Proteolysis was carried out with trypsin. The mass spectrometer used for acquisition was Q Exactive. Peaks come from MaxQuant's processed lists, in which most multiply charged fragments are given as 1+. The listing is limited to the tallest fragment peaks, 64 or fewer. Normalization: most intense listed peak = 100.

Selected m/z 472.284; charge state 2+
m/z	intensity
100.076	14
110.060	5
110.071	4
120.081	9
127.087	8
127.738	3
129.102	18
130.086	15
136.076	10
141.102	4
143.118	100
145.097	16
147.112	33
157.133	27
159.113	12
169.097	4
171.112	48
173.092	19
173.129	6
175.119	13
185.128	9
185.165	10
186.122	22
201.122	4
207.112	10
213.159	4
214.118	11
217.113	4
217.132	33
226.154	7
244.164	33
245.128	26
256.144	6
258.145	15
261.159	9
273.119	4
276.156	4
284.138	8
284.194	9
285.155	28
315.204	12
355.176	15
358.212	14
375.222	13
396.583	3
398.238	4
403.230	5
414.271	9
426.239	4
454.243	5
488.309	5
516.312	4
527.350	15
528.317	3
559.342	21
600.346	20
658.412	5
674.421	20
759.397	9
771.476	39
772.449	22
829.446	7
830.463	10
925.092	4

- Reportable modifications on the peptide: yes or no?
  No modifications to list.

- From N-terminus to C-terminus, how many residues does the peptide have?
  9 amino acid residues.

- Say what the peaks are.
  imm(F) 120.081, y1-H2O 129.102, y1-NH3 130.086, a2 145.097, y1 147.112, b2 173.092, y2-H2O 226.154, y2 244.164, internal-IVA 284.194, y3 315.204, internal-PFI 358.212, y4 414.271, y5 527.350, internal-PFIVA 528.317, y6 674.421, y7 771.476

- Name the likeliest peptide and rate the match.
  ATPFIVAPK, probability 0.99

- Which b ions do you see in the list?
  b2.

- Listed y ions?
  y1, y2, y3, y4, y5, y6 and y7.

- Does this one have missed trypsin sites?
  There are none.

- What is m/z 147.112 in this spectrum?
  m/z 147.112 = y1; the last residue (K), charge 1+.